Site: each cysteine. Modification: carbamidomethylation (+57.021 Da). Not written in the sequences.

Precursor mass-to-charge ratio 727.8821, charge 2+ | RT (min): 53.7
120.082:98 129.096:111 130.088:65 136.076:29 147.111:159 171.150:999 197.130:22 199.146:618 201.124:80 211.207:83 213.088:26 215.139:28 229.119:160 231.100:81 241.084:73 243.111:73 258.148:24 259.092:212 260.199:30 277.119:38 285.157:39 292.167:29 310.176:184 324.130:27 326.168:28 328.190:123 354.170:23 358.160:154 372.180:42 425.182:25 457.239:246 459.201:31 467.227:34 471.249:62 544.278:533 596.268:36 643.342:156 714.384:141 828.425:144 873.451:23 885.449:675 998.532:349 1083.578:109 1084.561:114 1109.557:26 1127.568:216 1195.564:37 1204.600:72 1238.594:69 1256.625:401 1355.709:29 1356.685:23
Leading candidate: VVEELGNAVSFYK [99%]
Modifications: none; Formula: C67H103N15O21; Theoretical neutral mass: 1453.7453 Da; Precursor error: +3.0 ppm; Explained intensity: 87%; Bonds covered: 11 of 12; From protein: Orotidine 5'-phosphate decarboxylase (pyrF, Q57AD4); Residues: 28-40; Neutral mass: 1453.750 Da; Order not shown by the fragments: E4-L5
Ion assignments:
120.082	imm F
130.088	y1-NH3
136.076	imm Y
147.111	y1
171.150	a2
199.146	b2
201.124	int. VE-CO
229.119	int. VE
231.100	int. EE-CO
241.084	int. EE-H2O
243.111	int. GNA
259.092	int. EE
285.157	int. LGN
292.167	y2-H2O
310.176	y2
328.190	b3
354.170	int. EEL-H2O
358.160	int. VEE
372.180	int. EEL
457.239	y3
471.249	int. VEEL
544.278	y4
643.342	y5
714.384	y6
828.425	y7
885.449	y8
998.532	b10
1109.557	y10-H2O
1127.568	y10
1238.594	y11-H2O
1256.625	y11
1355.709	y12

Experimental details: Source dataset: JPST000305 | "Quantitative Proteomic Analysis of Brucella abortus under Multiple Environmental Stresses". The sample analysed here came from Brucella abortus. Sample conditions: strain: 104-M; material: cells. The proteins were cleaved with trypsin. MS instrument: Q Exactive.